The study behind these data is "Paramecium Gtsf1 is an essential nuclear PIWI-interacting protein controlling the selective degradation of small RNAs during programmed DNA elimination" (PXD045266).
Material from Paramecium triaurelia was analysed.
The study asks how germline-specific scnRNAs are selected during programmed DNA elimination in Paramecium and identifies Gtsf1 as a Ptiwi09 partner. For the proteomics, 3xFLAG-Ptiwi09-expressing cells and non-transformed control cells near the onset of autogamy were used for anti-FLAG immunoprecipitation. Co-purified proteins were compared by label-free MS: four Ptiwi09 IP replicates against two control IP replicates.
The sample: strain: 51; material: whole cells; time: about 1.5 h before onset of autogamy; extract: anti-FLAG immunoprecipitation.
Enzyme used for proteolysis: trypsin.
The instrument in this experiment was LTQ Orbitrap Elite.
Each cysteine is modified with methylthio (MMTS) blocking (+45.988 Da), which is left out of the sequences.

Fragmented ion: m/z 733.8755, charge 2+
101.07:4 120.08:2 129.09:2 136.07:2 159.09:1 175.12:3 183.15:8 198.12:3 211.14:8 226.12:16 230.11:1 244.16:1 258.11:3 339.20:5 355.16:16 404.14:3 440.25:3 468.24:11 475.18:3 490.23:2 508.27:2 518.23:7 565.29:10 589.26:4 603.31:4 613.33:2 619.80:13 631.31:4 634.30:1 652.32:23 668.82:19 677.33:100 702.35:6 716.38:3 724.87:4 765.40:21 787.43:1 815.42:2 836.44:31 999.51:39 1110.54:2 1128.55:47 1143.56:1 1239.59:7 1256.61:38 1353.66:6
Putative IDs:
1. LPQEYALSGWFR 0.50
2. LPQEYAISGWFR 0.50
Peak annotations for the first candidate: 677.33 (y11++), 1128.55 (y9), 999.51 (y8), 1256.61 (y10), 836.44 (y7), 652.32 (y5), 765.40 (y6), 668.82 (y11-NH3++), 226.12 (int PQ), 355.16 (int PQE), 619.80 (y10-H2O++), 468.24 (b4), 565.29 (y4), 211.14 (b2), 183.15 (a2), 1239.59 (y10-NH3), 518.23 (int PQEY), 702.35 (b6), 1353.66 (y11), 339.20 (b3), 724.87 (prec-H2O++), 589.26 (int PQEYA), 631.31 (b5), 101.07 (imm. Q), 603.31 (a5), 198.12 (int PQ-CO), 175.12 (y1), 258.11 (int QE), 440.25 (a4), 136.07 (imm. Y), 1110.54 (y9-H2O), 815.42 (b7), 508.27 (y3), 120.08 (imm. F), 159.09 (imm. W), 230.11 (int QE-CO), 787.43 (a7)